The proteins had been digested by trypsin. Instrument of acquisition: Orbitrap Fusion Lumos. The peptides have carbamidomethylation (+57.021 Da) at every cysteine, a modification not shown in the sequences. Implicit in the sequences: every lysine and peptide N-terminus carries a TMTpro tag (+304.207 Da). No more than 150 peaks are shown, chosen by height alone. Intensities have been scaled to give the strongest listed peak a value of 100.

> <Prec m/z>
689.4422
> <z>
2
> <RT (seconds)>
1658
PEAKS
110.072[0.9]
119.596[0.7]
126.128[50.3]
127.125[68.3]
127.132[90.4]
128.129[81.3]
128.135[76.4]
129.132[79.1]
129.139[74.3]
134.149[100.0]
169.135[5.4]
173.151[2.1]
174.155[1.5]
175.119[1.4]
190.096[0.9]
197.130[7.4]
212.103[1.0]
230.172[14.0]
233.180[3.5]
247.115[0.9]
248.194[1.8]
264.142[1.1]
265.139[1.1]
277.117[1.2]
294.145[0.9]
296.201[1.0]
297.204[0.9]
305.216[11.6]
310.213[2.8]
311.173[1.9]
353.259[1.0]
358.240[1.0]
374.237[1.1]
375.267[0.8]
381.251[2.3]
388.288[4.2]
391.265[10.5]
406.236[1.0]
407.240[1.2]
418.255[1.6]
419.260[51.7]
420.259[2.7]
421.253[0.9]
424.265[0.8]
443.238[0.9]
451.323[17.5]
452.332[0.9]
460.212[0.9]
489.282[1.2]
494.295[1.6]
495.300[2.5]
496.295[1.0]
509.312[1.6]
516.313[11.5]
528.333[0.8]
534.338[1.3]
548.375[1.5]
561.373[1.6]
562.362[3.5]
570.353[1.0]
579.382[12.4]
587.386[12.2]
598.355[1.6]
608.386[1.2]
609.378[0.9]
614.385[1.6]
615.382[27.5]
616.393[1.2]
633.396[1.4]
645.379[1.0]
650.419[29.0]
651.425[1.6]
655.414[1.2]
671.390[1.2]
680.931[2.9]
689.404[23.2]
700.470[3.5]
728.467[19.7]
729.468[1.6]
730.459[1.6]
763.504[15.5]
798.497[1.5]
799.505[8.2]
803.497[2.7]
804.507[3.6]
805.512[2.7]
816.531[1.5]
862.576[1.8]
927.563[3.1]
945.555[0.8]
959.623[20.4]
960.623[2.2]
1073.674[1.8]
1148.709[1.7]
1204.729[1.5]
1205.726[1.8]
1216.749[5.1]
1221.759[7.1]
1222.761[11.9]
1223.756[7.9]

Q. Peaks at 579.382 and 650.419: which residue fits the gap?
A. The two peaks differ by 71.037; this matches alanine (A), residue mass 71.037.

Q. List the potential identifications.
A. NPVIAQK
Match confidence: 0.99

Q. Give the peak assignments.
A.
126.128 → tag reporter
127.125 → tag reporter
127.132 → tag reporter
128.129 → tag reporter
128.135 → tag reporter
129.132 → tag reporter
129.139 → tag reporter
134.149 → tag reporter
169.135 → PV-CO internal
197.130 → PV internal
305.216 → intact tag
310.213 → PVI internal
381.251 → PVIA internal
391.265 → a1
419.260 → b1
420.259 → b1 M+1
451.323 → y1
509.312 → PVIAQ internal
516.313 → b2
561.373 → y2-H2O
579.382 → y2
587.386 → a3
598.355 → b3-NH3
615.382 → b3
633.396 → y3-NH3
650.419 → y3
651.425 → y3 M+1
680.931 → precursor-NH3++
700.470 → a4
728.467 → b4
729.468 → b4 M+1
763.504 → y4
799.505 → b5
862.576 → y5
927.563 → b6
959.623 → y6
960.623 → y6 M+1

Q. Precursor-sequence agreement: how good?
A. +4.5 ppm, based on a calculated m/z of 689.4391.

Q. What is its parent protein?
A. Stress-induced-phosphoprotein 1 (Stip1, Q60864), residues 524 to 530.

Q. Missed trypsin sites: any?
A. Missed sites: 0.

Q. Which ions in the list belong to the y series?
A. y1, y2, y3, y4, y5 and y6.